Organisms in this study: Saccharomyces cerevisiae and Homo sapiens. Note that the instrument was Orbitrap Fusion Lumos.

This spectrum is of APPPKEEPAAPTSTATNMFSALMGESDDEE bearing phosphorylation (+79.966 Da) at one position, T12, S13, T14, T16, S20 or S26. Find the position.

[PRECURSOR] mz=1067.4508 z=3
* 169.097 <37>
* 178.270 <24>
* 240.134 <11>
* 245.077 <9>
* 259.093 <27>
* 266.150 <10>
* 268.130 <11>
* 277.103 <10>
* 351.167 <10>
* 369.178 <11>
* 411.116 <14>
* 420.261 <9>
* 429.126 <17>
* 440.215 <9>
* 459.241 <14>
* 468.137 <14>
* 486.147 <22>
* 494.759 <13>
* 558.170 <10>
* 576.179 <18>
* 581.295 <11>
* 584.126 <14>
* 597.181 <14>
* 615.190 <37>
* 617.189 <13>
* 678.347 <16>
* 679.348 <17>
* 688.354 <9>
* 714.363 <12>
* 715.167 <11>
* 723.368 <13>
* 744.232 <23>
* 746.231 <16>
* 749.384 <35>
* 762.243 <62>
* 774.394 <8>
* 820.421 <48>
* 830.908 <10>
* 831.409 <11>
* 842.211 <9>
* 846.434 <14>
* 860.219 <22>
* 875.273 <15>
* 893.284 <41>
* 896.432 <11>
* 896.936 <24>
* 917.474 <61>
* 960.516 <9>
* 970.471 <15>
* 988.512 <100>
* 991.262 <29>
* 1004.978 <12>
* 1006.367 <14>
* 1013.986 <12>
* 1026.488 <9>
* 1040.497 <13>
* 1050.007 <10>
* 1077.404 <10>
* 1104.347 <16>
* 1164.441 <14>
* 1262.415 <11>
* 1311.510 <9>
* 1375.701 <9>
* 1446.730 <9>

S26 fits y7+ at 860.219, y8+ at 991.262 and y9+ at 1104.347; the alternative, S20, fails to. Ion(s) y7+ at 860.219, y8+ at 991.262 and y9+ at 1104.347: match for S26, no match for T16. Placement on S26 fits y7+ at 860.219, y8+ at 991.262 and y9+ at 1104.347; placement on T14 does not. The modification sits at S26, so the peptide is APPPKEEPAAPTSTATNMFSALMGES(+79.97)DDEE.

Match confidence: almost certain, 99%
Ions assigned: {"277.103": "y2+ +EE", "860.219": "y7+", "991.262": "y8+ +M", "1104.347": "y9+ +L", "1262.415": "y11+ +SA", "169.097": "b2+ +AP", "266.150": "b3+ +P", "749.384": "b7+", "846.434": "b8+ +P", "917.474": "b9+ +A", "459.241": "b9++", "988.512": "b10+ +A", "494.759": "b10++", "723.368": "b15++", "830.908": "b17++ +TN", "896.432": "b18++ +M", "259.093": "y2-H2O+", "576.179": "y5-H3PO4+", "762.243": "y7-H3PO4+", "842.211": "y7-H2O+", "893.284": "y8-H3PO4+", "1006.367": "y9-H3PO4+", "1077.404": "y10-H3PO4+", "1164.441": "y11-H3PO4+", "1311.510": "y12-H3PO4+", "714.363": "b15-H2O++", "1004.978": "b20-NH3++", "1040.497": "b21-NH3++", "960.516": "a10+", "240.134": "int PAA", "245.077": "int DE", "369.178": "int EPAA", "420.261": "int PPPK", "581.295": "int PPKEE", "678.347": "int PPPKEE", "831.409": "b17++ iso1", "896.936": "b18++ iso1"}